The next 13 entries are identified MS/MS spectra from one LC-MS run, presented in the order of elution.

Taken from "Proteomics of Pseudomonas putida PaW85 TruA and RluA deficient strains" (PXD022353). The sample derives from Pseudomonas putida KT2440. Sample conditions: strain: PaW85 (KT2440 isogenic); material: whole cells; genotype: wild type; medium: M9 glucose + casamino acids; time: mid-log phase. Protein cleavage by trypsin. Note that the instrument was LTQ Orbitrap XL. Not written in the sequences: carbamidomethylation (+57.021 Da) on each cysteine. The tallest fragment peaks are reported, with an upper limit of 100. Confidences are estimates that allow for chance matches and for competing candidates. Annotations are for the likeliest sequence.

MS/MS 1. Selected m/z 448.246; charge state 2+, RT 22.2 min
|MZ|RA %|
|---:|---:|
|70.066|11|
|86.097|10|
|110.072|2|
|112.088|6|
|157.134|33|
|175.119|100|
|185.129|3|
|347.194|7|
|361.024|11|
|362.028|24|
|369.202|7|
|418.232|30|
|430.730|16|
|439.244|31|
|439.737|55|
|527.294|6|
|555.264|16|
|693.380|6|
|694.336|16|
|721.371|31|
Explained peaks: {"175.119": "y1+ +R", "369.202": "y3+ +GH", "555.264": "y5+ +GE", "185.129": "b2+ +AI", "527.294": "b5+ +RGE", "721.371": "b7+ +GH", "694.336": "y6-NH3+", "157.134": "a2+", "693.380": "a7+", "439.244": "precursor-H2O++", "439.737": "precursor-NH3++", "86.097": "L/I immonium", "110.072": "H immonium", "112.088": "R-NH3 immonium"}
Proposed sequence: AIRGEGHR - 0.95

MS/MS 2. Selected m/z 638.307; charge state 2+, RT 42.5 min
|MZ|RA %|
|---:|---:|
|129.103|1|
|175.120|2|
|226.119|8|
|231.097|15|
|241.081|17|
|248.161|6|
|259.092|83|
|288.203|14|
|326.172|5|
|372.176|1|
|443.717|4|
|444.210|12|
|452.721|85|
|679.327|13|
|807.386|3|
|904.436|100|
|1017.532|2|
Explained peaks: {"248.161": "y2+ +TK", "679.327": "y6+", "807.386": "y7+ +Q", "904.436": "y8+ +P", "452.721": "y8++", "1017.532": "y9+ +I", "259.092": "b2+ +EE", "372.176": "b3+ +I", "129.103": "y1-H2O+", "443.717": "y8-H2O++", "444.210": "y8-NH3++", "241.081": "b2-H2O+", "231.097": "a2+", "226.119": "int(PQ)"}
Proposed sequence: EEIPQTNSETK - 0.99

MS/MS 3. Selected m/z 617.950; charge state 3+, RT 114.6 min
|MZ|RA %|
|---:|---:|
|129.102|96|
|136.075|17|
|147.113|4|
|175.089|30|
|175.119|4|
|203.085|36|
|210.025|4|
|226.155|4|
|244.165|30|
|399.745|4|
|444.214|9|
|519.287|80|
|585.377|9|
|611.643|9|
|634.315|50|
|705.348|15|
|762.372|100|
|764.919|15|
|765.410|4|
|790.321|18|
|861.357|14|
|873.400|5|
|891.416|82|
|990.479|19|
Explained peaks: {"175.119": "y1+ +R", "519.287": "y5+", "634.315": "y6+ +D", "705.348": "y7+ +A", "762.372": "y8+ +G", "891.416": "y9+ +E", "990.479": "y10+ +V", "203.085": "b2+ +AM", "790.321": "b8+", "861.357": "b9+ +A", "873.400": "y9-H2O+", "175.089": "a2+"}
Proposed sequence: AMMAEGQAAVEGADGSSLR as its M+1 isotope - 0.90

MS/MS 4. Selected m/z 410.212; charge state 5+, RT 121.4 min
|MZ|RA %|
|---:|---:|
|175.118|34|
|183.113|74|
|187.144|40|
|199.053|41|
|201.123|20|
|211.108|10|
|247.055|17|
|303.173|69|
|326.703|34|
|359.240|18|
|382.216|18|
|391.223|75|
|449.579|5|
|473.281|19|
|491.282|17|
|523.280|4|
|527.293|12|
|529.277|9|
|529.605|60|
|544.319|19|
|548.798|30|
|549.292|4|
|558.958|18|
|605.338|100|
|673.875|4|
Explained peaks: {"175.118": "y1+ +R", "326.703": "y5++", "391.223": "y6++ +E", "491.282": "y8++ +SI", "548.798": "y9++ +D", "605.338": "y10++ +L", "673.875": "y11++ +H", "449.579": "y11+++", "558.958": "y14+++ +AQE", "382.216": "y6-H2O++", "211.108": "b2-H2O+", "201.123": "a2+"}
Proposed sequence: EVGSAQEHLDSIEAHLRR - 0.90

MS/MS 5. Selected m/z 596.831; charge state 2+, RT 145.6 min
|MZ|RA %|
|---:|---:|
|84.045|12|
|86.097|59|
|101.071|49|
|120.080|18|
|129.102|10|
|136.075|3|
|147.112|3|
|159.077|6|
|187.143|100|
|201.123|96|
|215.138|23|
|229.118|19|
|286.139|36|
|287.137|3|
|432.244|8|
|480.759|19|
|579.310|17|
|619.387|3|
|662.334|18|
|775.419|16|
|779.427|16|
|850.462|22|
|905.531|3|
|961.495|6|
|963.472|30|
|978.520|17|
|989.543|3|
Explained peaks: {"147.112": "y1+ +K", "432.244": "y4+ +GVE", "579.310": "y5+ +F", "779.427": "y7+ +SI", "850.462": "y8+ +A", "978.520": "y9+ +Q", "215.138": "b2+ +TL", "129.102": "y1-H2O+", "961.495": "y9-NH3+", "480.759": "y9-H2O++", "187.143": "a2+", "159.077": "int(AS)", "201.123": "int(SI)", "229.118": "int(VE)", "286.139": "int(GVE)", "84.045": "E-H2O immonium", "86.097": "L/I immonium", "101.071": "Q immonium", "120.080": "F immonium"}
Proposed sequence: TLQASIFGVEK - 0.99

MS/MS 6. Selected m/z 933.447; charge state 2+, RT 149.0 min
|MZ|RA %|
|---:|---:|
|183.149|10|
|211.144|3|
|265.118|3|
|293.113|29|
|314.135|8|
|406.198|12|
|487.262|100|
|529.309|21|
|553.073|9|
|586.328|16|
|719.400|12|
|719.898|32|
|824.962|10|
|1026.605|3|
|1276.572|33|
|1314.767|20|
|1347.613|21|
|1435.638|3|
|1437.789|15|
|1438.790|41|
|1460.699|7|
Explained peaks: {"487.262": "y4+", "586.328": "y5+ +V", "1276.572": "y11+", "1347.613": "y12+ +A", "1460.699": "y13+ +L", "293.113": "b2+ +EY", "406.198": "b3+ +I", "265.118": "a2+"}
Proposed sequence: EYILAGDCMQVVPSQR - 0.90

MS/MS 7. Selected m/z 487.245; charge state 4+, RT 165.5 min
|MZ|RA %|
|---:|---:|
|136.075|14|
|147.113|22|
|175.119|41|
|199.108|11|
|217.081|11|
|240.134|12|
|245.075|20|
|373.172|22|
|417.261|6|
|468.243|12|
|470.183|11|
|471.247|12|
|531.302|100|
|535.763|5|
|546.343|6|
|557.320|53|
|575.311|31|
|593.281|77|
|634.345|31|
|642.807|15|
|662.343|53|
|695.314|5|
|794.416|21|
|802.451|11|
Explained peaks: {"147.113": "y1+ +K", "794.416": "y6+", "471.247": "y7++ +F", "535.763": "y8++ +E", "593.281": "y9++ +D", "642.807": "y10++ +V", "417.261": "b3+ +RFI", "531.302": "b4+ +N", "662.343": "b5+ +M", "634.345": "a5+", "217.081": "int(DE-CO)", "245.075": "int(DE)", "136.075": "Y immonium"}
Proposed sequence: RFINMVDEFYDRNVK - 0.99

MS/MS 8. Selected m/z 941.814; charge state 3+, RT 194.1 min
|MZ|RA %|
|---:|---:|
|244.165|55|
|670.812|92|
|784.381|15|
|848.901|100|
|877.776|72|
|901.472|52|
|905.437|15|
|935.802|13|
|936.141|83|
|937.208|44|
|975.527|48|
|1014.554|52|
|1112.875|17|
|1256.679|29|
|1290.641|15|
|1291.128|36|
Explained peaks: {"244.165": "y2+ +PK", "901.472": "y8+", "1014.554": "y9+ +L", "1256.679": "y11+ +EL", "670.812": "b12++", "784.381": "b14++ +VQ", "848.901": "b15++ +E", "905.437": "b16++ +L", "1290.641": "b23++", "935.802": "precursor-H2O+++", "936.141": "precursor-NH3+++"}
Proposed sequence: AESEHYRPVAEAVQELLDEGRLSPK - 0.90

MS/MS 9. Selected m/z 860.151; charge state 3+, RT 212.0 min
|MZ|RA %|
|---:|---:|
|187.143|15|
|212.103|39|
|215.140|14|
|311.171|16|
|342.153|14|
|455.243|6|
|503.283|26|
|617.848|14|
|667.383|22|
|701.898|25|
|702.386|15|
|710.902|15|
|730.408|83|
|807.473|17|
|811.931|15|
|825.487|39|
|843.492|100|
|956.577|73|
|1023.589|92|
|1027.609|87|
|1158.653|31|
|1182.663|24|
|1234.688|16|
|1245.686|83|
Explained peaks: {"503.283": "y4+", "730.408": "y6+ +NL", "843.492": "y7+ +L", "956.577": "y8+ +I", "1027.609": "y9+ +A", "1158.653": "y10+ +M", "1245.686": "y11+ +S", "1182.663": "y22++", "215.140": "b2+ +LT", "825.487": "b8+", "1023.589": "b10+ +PT", "1234.688": "b12+ +PN", "617.848": "b12++", "667.383": "b13++ +V", "710.902": "b14++ +S", "811.931": "b16++ +MA", "807.473": "b8-H2O+", "701.898": "b14-H2O++", "702.386": "b14-NH3++", "187.143": "a2+", "212.103": "int(PN)", "311.171": "int(PNV)"}
Proposed sequence: LTGNAIRVPTPNVSMAILNLNLEK - 0.90

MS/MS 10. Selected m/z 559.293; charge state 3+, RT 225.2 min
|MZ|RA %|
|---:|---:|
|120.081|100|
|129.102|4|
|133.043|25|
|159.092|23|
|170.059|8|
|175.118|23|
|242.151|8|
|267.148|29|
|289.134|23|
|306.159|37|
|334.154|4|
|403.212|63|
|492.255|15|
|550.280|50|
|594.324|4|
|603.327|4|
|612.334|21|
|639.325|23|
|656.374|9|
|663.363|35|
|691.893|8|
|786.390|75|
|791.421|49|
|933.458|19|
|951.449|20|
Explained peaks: {"175.118": "y1+ +R", "306.159": "y2+ +M", "403.212": "y3+ +P", "550.280": "y4+ +F", "663.363": "y5+ +L", "791.421": "y7+ +GA", "951.449": "y8+ +C", "242.151": "b2+ +QI", "612.334": "b5+ +LEQ", "289.134": "y2-NH3+", "594.324": "b5-H2O+", "120.081": "F immonium", "133.043": "C(cam) immonium"}
Proposed sequence: QILEQLCGALFPMR - 0.99

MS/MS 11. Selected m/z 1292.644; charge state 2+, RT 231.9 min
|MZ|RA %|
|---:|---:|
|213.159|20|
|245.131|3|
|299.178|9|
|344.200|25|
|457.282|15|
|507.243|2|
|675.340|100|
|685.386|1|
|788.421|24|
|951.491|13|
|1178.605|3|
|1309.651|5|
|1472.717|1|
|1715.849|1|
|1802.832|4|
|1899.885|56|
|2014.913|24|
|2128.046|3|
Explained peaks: {"507.243": "y5+", "675.340": "y7+ +PA", "788.421": "y8+ +L", "951.491": "y9+ +Y", "1178.605": "y11+ +NL", "1309.651": "y12+ +M", "1472.717": "y13+ +Y", "1802.832": "y16+ +SDQ", "1899.885": "y17+ +P", "2014.913": "y18+ +D", "213.159": "b2+ +VL", "344.200": "b3+ +M", "457.282": "b4+ +L", "685.386": "b6+ +ID", "245.131": "int(LM)"}
Proposed sequence: VLMLIDPSDQYMNLYLPASTSGR - 0.99

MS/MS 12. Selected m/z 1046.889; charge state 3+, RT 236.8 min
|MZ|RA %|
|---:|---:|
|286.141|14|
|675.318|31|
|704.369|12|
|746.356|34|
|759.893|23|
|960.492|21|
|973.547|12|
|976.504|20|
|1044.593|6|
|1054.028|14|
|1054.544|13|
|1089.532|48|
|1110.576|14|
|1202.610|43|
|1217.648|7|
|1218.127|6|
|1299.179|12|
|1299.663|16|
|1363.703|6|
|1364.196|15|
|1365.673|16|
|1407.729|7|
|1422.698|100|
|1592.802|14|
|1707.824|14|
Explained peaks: {"973.547": "y8+", "1044.593": "y9+ +A", "1407.729": "y12+ +PEH", "704.369": "y12++", "1054.028": "y18++", "1110.576": "y19++ +L", "1217.648": "y21++ +TL", "1299.179": "y22++ +Y", "1363.703": "y23++ +E", "759.893": "y13-NH3++", "1364.196": "y23++ isotope"}
Proposed sequence: VLTVEYTLLKDVNDQPEHAAQMIELLR - 0.90

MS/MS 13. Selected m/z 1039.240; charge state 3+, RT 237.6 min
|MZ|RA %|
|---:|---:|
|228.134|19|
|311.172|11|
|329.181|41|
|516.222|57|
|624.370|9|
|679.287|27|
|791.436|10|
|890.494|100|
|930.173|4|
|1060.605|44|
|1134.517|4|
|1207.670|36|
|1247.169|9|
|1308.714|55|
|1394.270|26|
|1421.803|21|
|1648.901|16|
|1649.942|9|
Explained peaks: {"890.494": "y7+", "1060.605": "y9+ +GI", "1207.670": "y10+ +F", "1308.714": "y11+ +T", "1421.803": "y12+ +L", "1394.270": "y25++", "228.134": "b3+ +AGV", "329.181": "b4+ +T", "624.370": "b7+ +PVV", "311.172": "b4-H2O+"}
Proposed sequence: AGVTPVVFDKNPEIGGLLTFGIPEFKLEK - 0.90